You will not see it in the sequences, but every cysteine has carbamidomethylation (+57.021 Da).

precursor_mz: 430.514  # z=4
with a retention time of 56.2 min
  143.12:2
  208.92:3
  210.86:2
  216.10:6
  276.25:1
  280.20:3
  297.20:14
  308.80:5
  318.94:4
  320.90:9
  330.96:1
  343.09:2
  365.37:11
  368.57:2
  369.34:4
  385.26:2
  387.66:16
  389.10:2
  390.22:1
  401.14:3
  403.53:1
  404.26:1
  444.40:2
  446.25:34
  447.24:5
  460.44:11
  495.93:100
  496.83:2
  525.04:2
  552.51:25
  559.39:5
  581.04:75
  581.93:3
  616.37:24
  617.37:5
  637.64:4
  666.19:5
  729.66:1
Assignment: RPRPIEGLALGLGLEK - 0.99
PTMs: none | Molecular formula: C77H135N23O21 | Monoisotopic mass: 1718.0203 Da | Matched intensity: 83% | Backbone bonds with an ion: 6 of 15
Interpreted peaks: 280.20 = y5²⁺, 308.80 = y6²⁺, 365.37 = y7²⁺, 387.66 = b11³⁺, 389.10 = y3, 446.25 = y4, 447.24 = y4 M+1, 460.44 = b8²⁺, 495.93 = b9²⁺, 552.51 = b10²⁺, 559.39 = y5, 581.04 = b11²⁺, 616.37 = y6, 617.37 = y6 M+1, 637.64 = b12²⁺, 666.19 = b13²⁺

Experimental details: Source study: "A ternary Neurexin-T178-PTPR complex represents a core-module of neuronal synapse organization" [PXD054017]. The study's record names Mus musculus and Rattus norvegicus. Recorded for this sample: material: brain membrane fraction; treatment: affinity purification with anti-CAC1E; method: Orbitrap Elite, CID top10. The sample was digested using trypsin. Peptide fragmentation: CID. Fragment masses are of low resolution, good to about 0.5 m/z.